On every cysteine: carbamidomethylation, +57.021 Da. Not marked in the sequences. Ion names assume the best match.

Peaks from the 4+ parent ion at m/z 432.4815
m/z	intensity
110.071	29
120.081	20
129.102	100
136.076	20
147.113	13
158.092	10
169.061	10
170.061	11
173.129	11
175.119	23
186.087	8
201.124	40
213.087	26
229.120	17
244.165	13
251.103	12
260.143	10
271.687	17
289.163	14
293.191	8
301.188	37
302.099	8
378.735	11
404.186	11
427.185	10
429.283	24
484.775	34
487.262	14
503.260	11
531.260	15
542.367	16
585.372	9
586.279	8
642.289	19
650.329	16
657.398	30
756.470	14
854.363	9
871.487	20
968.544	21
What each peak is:
147.113	y1
244.165	y2
301.188	y3
429.283	y4
542.367	y5
271.687	y5^2+
657.398	y6
756.470	y7
378.735	y7^2+
871.487	y8
968.544	y9
484.775	y9^2+
229.120	b2
129.102	y1-18
642.289	b6-18
201.124	a2
213.087	internal PD
260.143	internal MK
302.099	internal EGD
427.185	internal PDVD
Top candidate: VEGDMKVPDVDIKGPK (99%)
Mods: none
Intensity explained: 64%
Cleavages seen: 10 of 15
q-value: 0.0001
Protein match: Neuroblast differentiation-associated protein AHNAK (AHNAK, Q09666)
Protein positions: 3116-3131
Residues whose order the peaks leave open: V1-E2, G3-V7

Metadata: The sample under study is from Homo sapiens. Recorded for this sample: material: integrin adhesion complexes from keratinocytes; time: 72 h culture; extract: DTBP-crosslinked integrin adhesion complex isolation, in-gel trypsin digestion. Peptides were produced with trypsin as the protease. The spectra were recorded on Q Exactive HF.